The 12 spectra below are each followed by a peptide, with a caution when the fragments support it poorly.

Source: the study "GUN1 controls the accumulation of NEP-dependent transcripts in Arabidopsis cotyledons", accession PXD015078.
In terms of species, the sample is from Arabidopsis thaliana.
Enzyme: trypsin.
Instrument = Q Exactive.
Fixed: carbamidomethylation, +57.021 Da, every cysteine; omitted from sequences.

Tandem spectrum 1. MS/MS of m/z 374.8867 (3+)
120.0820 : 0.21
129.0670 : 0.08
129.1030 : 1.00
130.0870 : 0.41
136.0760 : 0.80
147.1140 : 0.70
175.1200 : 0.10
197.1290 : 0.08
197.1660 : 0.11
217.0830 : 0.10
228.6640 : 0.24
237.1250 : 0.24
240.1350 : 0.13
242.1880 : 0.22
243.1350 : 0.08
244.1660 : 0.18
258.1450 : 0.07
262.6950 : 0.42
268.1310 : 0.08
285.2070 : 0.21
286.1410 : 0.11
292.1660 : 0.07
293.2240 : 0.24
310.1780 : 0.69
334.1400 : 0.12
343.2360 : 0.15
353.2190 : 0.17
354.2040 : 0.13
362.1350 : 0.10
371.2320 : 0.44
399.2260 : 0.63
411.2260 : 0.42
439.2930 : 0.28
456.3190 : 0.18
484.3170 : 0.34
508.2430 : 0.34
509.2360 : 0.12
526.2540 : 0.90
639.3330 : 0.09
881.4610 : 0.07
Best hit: LKELIDTYK [firm, 99%]
Peak labels: y1-H2O (129.10), y1-NH3 (130.09), immonium Y (136.08), y1 (147.11), DT internal (217.08), KE-H2O internal (240.14), b2 (242.19), EL internal (243.14), KE internal (258.15), y2-H2O (292.17), y2 (310.18), a3 (343.24), b3-H2O (353.22), b3-NH3 (354.20), b3 (371.23), y3 (411.23), a4 (456.32), b4 (484.32), y4-H2O (508.24), y4 (526.25), y5 (639.33), y7 (881.46)

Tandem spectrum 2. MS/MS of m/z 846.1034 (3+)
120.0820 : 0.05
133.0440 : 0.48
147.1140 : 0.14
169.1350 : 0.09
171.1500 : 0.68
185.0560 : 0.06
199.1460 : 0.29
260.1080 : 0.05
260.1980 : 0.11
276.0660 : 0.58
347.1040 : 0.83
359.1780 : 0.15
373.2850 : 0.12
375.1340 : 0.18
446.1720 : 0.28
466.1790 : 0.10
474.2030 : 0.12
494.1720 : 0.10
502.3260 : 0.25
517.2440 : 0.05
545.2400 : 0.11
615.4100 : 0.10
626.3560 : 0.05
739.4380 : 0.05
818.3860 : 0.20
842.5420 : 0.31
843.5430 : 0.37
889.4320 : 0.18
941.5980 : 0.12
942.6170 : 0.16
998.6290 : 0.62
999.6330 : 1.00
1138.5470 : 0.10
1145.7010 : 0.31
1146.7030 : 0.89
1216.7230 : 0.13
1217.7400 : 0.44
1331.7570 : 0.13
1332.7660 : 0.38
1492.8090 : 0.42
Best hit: VAYNVFSDEIPVISLAGIDDVDGK [tentative, 60%]
Peak labels: immonium F (120.08), y1 (147.11), y8 (818.39), y9 (889.43), b10 (1138.55)

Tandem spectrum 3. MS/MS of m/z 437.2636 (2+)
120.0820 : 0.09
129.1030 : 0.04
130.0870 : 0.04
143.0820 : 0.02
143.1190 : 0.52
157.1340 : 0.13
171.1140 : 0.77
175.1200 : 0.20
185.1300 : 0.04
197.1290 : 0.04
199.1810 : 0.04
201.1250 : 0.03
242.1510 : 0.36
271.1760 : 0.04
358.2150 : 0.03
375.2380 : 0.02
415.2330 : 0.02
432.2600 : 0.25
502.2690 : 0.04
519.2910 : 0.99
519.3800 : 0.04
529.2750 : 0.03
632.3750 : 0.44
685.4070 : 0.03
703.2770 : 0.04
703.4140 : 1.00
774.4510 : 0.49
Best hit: VAALSGSLR [firm, 99%]
Peak labels: AA internal (143.08), a2 (143.12), AL-CO internal (157.13), b2 (171.11), y1 (175.12), AL internal (185.13), LS internal (201.13), b3 (242.15), y2-NH3 (271.18), y3 (375.24), y4-NH3 (415.23), y4 (432.26), y5-NH3 (502.27), y5 (519.29), y6 (632.38), y7-H2O (685.41), y7 (703.41), y8 (774.45)

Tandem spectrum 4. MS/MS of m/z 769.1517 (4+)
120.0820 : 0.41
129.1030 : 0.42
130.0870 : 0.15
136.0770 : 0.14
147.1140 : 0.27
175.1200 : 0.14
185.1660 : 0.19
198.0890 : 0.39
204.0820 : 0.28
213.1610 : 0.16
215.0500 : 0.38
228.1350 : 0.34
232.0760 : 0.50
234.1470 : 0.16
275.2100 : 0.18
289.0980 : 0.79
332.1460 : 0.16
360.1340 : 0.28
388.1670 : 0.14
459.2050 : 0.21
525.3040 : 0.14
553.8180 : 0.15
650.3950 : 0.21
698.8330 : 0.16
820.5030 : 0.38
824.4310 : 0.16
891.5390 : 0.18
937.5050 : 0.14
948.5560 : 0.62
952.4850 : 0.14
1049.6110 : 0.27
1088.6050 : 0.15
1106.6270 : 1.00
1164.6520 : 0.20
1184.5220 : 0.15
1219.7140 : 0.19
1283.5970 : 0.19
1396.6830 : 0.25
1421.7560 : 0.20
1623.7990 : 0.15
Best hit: ACGAVIVNRPDELQESDIGTGAGLFEVKK [firm, 99%]
Peak labels: immonium F (120.08), y1-H2O (129.10), y1-NH3 (130.09), y1 (147.11), VI-CO internal (185.17), a2 (204.08), VI internal (213.16), GAV internal (228.14), b2 (232.08), y2 (275.21), b3 (289.10), b4 (360.13), CGAV internal (388.17), b5 (459.21), y10++ (525.30), y11++ (553.82), y5 (650.40), y7 (820.50), y8 (891.54), y9 (948.56), y18-NH3++ (952.49), y10 (1049.61), y11-H2O (1088.61), y11 (1106.63), y12 (1219.71), y14 (1421.76)

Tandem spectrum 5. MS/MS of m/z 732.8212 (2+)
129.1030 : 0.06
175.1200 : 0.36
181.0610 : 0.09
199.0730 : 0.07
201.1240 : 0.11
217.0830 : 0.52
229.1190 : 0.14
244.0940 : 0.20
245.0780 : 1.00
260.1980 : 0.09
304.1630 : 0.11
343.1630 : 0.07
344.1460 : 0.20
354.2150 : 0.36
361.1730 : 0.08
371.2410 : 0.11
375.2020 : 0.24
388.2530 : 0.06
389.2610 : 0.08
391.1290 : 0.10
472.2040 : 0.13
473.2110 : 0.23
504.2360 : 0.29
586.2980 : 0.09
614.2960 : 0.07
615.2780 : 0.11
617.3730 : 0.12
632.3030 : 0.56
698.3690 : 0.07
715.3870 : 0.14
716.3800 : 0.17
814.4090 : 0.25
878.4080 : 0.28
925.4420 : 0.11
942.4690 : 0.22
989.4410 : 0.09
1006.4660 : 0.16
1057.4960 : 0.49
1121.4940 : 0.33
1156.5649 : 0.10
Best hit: DEVDQM(+15.99)VQEAER [firm, 99%]
Peak labels: y1 (175.12), EV-CO internal (201.12), a2 (217.08), EV internal (229.12), DQ internal (244.09), b2 (245.08), y2 (304.16), VDQ internal (343.16), b3 (344.15), y3 (375.20), DQM(+15.99) internal (391.13), EVDQ internal (472.20), y5-H2O (614.30), y5-NH3 (615.28), y5 (632.30), y7-CH4SO (814.41), y7 (878.41), y8-CH4SO (942.47), y8-NH3 (989.44), y8 (1006.47), y9-CH4SO (1057.50), y9 (1121.49), y10-CH4SO (1156.56)

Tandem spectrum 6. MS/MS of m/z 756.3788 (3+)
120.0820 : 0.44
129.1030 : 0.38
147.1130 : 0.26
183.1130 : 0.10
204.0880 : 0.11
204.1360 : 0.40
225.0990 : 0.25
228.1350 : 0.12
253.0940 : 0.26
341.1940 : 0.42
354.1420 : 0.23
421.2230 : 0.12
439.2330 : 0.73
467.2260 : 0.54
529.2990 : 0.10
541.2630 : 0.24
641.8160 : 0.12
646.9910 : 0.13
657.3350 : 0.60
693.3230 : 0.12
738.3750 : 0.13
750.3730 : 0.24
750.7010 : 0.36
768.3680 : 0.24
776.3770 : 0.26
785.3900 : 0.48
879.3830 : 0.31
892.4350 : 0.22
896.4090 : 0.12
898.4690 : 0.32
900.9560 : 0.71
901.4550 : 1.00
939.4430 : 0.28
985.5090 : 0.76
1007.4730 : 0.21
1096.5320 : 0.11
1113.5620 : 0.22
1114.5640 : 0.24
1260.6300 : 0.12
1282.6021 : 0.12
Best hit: ITDHPEADKFQSLQSQTHGK [firm, 99%]
Peak labels: immonium F (120.08), y1-H2O (129.10), y1 (147.11), y2 (204.14), DH-CO internal (225.10), DH internal (253.09), y3 (341.19), TDH internal (354.14), a4 (439.23), b4 (467.23), PEADK internal (541.26), b11++ (641.82), y6 (657.34), b6 (693.32), p-H2O+++ (750.37), p-NH3+++ (750.70), y7-NH3 (768.37), y7 (785.39), b8 (879.38), y16-NH3++ (892.44), y8 (898.47), y16++ (900.96), y16++ M+1 (901.46), y9 (985.51), b9 (1007.47), y10-NH3 (1096.53), y10 (1113.56), y10 M+1 (1114.56), y11 (1260.63), b11 (1282.60)

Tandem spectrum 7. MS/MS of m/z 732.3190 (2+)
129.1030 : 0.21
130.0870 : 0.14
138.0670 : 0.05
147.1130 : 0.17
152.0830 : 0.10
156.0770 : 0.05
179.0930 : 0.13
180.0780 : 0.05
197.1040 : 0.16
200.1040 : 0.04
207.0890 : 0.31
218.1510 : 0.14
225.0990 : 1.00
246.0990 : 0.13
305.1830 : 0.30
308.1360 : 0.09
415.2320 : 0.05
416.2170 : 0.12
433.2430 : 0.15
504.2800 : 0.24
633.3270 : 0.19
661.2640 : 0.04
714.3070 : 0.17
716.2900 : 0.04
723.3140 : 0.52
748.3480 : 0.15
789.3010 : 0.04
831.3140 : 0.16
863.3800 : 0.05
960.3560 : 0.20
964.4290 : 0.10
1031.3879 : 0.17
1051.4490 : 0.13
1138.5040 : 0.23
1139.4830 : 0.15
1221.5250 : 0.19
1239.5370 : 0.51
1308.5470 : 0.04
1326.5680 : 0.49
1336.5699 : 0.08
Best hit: HSTSSTDDEAQSAK [firm, 99%]
Peak labels: y1-H2O (129.10), y1-NH3 (130.09), y1 (147.11), a2 (197.10), AQ internal (200.10), b2-H2O (207.09), y2 (218.15), b2 (225.10), y3 (305.18), b3-H2O (308.14), y4-H2O (415.23), y4-NH3 (416.22), y4 (433.24), y5 (504.28), y6 (633.33), b7 (716.29), p-H2O++ (723.31), y7 (748.35), b8 (831.31), y8 (863.38), b9 (960.36), y9 (964.43), b10 (1031.39), y10 (1051.45), y11 (1138.50), y12-H2O (1221.53), y12 (1239.54), y13-H2O (1308.55), y13 (1326.57)

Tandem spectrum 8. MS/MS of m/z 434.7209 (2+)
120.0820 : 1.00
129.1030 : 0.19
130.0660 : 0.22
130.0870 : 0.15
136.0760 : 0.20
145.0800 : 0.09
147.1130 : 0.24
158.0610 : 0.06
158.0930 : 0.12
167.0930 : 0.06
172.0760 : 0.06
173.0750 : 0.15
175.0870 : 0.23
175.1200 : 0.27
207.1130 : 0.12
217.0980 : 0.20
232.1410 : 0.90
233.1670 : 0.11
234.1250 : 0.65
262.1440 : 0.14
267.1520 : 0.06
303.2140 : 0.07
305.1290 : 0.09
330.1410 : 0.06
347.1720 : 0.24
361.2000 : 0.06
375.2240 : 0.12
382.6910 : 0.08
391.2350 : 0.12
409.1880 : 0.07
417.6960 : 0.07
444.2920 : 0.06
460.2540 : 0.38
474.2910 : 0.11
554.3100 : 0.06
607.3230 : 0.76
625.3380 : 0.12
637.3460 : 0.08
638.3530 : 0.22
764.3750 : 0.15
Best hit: NFFIDGR [firm, 99%]
Peak labels: immonium F (120.08), y1-NH3 (158.09), y1 (175.12), y2 (232.14), a2 (234.13), y3-NH3 (330.14), y3 (347.17), b3 (409.19), y4 (460.25), y5 (607.32)

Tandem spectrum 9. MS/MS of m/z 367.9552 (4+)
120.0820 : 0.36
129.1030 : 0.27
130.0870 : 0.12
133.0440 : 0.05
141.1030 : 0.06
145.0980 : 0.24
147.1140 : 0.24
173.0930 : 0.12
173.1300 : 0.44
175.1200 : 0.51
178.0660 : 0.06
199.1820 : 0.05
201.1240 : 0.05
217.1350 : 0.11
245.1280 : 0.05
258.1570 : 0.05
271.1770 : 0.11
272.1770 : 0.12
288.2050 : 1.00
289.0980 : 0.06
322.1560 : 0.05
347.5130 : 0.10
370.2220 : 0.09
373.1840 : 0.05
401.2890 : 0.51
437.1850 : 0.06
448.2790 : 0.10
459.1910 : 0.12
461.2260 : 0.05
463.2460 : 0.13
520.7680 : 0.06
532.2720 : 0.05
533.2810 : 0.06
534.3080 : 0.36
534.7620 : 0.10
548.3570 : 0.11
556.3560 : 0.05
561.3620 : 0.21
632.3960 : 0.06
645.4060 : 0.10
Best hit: DGEHKKEPFILR [good, 90%]
Peak labels: immonium F (120.08), y1 (175.12), PF-CO internal (217.14), PF internal (245.13), y2-NH3 (271.18), y2 (288.21), y3 (401.29), b8++ (461.23), b9++ (534.76), y4 (548.36), y5 (645.41)

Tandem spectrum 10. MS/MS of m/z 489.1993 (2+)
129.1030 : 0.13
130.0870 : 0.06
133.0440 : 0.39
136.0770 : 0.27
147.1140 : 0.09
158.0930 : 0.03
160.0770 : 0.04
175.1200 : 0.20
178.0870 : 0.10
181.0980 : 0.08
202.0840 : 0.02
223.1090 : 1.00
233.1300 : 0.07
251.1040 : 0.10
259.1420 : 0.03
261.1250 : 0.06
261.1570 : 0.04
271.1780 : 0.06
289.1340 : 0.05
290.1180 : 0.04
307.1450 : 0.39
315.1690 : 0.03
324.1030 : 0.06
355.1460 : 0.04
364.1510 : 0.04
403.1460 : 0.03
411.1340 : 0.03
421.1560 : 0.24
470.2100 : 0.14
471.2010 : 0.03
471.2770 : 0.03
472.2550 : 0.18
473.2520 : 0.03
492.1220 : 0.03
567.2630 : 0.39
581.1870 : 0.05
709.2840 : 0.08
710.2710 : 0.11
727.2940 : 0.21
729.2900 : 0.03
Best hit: SYCPYCK [firm, 99%]
Peak labels: y1-H2O (129.10), y1-NH3 (130.09), immonium C(cam) (133.04), immonium Y (136.08), y1 (147.11), a2 (223.11), PY-CO internal (233.13), b2 (251.10), PY internal (261.13), y2-H2O (289.13), y2-NH3 (290.12), y2 (307.15), YC internal (324.10), y5++ (364.15), b3 (411.13), YCP internal (421.16), y3 (470.21), y4 (567.26), CPYC internal (581.19), y5-NH3 (710.27), y5 (727.29)

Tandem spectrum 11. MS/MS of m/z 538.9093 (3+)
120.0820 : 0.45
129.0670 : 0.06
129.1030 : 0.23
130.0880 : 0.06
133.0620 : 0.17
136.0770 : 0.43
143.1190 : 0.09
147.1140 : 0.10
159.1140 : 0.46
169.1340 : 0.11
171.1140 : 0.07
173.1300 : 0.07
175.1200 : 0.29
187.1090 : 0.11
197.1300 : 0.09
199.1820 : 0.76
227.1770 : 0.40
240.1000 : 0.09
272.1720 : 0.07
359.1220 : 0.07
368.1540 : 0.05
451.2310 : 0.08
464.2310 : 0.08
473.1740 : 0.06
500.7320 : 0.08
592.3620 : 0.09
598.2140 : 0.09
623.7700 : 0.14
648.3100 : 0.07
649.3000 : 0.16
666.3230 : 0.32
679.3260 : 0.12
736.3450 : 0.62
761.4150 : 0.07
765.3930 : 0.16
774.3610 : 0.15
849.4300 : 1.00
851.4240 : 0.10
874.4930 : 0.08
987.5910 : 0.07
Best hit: EQQDDYAVQSFER [good, 90%]
Peak labels: immonium F (120.08), immonium Y (136.08), y1 (175.12), b2-H2O (240.10), QDD internal (359.12), b3-H2O (368.15), y3 (451.23), b5-H2O (598.21), y5-H2O (648.31), y5-NH3 (649.30), y5 (666.32), y6 (765.39)

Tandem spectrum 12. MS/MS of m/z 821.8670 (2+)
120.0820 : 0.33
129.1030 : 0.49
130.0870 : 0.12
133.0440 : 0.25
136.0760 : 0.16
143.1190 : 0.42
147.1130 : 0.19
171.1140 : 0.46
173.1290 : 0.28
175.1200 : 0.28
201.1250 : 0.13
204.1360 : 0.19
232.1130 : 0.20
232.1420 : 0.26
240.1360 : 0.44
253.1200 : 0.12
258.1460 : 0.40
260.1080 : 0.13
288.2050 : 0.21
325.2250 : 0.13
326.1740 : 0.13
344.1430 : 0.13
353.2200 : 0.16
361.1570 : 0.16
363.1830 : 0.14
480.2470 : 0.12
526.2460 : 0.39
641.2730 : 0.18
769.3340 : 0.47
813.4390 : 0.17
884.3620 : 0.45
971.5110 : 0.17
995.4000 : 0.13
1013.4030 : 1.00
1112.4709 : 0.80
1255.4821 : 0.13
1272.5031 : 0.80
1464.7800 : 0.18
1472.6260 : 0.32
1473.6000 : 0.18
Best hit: AVSLCVEDQDYMGR [firm, 99%]
Peak labels: immonium C(cam) (133.04), immonium Y (136.08), a2 (143.12), b2 (171.11), SL-CO internal (173.13), y1 (175.12), SL internal (201.13), CV-CO internal (232.11), y2 (232.14), b3-H2O (240.14), b3 (258.15), CV internal (260.11), b4-H2O (353.22), SLC internal (361.16), y3 (363.18), y4 (526.25), y5 (641.27), y6 (769.33), y7 (884.36), y8-H2O (995.40), y8 (1013.40), y9 (1112.47), y10-NH3 (1255.48), y10 (1272.50), y12 (1472.63)